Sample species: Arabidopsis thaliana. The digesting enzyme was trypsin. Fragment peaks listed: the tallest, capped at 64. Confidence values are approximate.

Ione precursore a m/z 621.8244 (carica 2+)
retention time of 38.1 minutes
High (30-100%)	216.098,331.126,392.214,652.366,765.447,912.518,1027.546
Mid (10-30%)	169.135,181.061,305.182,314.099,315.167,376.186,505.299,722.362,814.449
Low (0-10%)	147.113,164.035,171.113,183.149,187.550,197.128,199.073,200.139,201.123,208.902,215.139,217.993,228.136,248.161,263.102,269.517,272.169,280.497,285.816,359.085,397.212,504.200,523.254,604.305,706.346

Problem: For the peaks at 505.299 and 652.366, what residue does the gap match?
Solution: Delta = 147.067; match: phenylalanine (F) (residue mass 147.068).

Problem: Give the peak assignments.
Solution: 147.113 [y1 +K], 248.161 [y2 +T], 305.182 [y3 +G], 392.214 [y4 +S], 505.299 [y5 +I], 652.366 [y6 +F], 765.447 [y7 +L], 912.518 [y8 +F], 1027.546 [y9 +D], 216.098 [b2 +SQ], 331.126 [b3 +D], 199.073 [b2-NH3], 314.099 [b3-NH3], 201.123 [int(IS)], 263.102 [int(DF)], 376.186 [int(DFL)], 523.254 [int(DFLF)]

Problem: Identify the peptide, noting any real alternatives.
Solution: SQDFLFISGTK (confidence 99%)

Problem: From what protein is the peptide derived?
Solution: ATP sulfurylase 4, chloroplastic (APS4, Q9S7D8), residues 412 to 422 (not unique: other genes encoding it, 2).

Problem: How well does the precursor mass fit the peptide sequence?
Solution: Error +4.1 ppm vs. calculated m/z 621.8219.

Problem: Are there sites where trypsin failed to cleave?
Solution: No.